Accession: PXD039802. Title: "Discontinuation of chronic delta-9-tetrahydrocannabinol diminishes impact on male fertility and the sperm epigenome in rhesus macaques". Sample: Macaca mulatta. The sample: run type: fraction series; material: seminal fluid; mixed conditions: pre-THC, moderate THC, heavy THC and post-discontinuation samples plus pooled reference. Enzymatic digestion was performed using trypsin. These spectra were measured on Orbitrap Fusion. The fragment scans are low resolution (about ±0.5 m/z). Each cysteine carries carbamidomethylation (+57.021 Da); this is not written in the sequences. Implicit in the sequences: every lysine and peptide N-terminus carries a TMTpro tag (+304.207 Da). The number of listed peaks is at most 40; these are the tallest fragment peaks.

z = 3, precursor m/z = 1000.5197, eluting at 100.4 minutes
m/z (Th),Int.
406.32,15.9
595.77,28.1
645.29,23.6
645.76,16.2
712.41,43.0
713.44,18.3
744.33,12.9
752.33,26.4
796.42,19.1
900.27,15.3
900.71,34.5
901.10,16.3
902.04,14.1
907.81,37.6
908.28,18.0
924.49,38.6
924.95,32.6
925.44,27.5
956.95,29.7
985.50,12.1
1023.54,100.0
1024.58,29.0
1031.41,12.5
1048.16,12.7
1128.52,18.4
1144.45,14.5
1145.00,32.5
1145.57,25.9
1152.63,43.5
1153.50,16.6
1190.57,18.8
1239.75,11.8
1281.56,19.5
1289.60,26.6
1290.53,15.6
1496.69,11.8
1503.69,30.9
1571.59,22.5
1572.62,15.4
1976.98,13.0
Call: TPEVTCVVVDVSQEEPDVKFN
Confidence: fairly confident, 90%
Elemental formula: C119[13C]14H213N27[15N]4O44S
Theoretical neutral mass: 2998.5454 Da
Mass error: -2.7 ppm
Explained intensity: 59%
Backbone bonds with an ion: 8 of 20
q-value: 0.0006
Precursor neutral mass: 2998.537 Da
Fragment matches: 406.32 -> y4^2 or b1; 595.77 -> b8^2; 645.29 -> b9^2; 712.41 -> y3; 713.44 -> y3 13C; 752.33 -> b11^2; 796.42 -> b12^2; 924.49 -> b14^2; 1023.54 -> y6; 1024.58 -> y6 13C; 1145.00 -> b18^2; 1152.63 -> y7; 1153.50 -> y7 13C; 1190.57 -> b8; 1281.56 -> y8; 1289.60 -> b9; 1290.53 -> b9 13C; 1496.69 -> y10; 1503.69 -> b11; 1976.98 -> b15